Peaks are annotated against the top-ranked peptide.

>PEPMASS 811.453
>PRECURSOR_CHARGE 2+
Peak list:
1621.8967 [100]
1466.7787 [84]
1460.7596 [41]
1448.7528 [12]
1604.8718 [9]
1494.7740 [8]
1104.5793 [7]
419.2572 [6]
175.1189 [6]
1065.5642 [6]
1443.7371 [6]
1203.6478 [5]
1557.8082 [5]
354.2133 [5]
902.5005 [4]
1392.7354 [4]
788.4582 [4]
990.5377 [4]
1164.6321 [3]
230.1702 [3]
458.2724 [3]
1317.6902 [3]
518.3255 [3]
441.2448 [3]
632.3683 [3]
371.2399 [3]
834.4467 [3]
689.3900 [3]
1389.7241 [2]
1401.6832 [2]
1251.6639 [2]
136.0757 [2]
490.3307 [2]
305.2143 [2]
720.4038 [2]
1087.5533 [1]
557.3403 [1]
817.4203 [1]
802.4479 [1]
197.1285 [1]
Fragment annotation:
136.0757 Y immonium
175.1189 y1
305.2143 whole tag
354.2133 y3-NH3
371.2399 y3
419.2572 b1
441.2448 y4-NH3
458.2724 y4
490.3307 a2
518.3255 b2
557.3403 y5
632.3683 b3
689.3900 b4
720.4038 y6
788.4582 b5
802.4479 precursor-H2O++
817.4203 y7-NH3
834.4467 y7
902.5005 b6
990.5377 y9
1065.5642 b7
1087.5533 y10-NH3
1104.5793 y10
1164.6321 b8
1203.6478 y11
1251.6639 b9
1621.8967 precursor
ID: (tmtpro)-NVNGVNYVSPVR, almost certain, 99%
Mods: a TMTpro tag on the N-terminus | Calculated mass: 1620.8908 Da | Cleavages seen: 10 of 11 | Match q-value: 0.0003 | Protein match: Dipeptidyl peptidase 1 (CTSC, A0A9F5MSA1) | Residues: 240-251 | Species: Python bivittatus | Observed mass: 1620.891 Da | Order not shown by the fragments: P10-V11

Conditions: Origin (species): Python bivittatus. Conditions of this sample: material: heart ventricle tissue; mixed: pooled feeding timepoints (TMT multiplex). Protein cleavage by trypsin. MS/MS acquired on Q Exactive HF-X. Charge deconvolution was applied to those fragments whose charge was readable.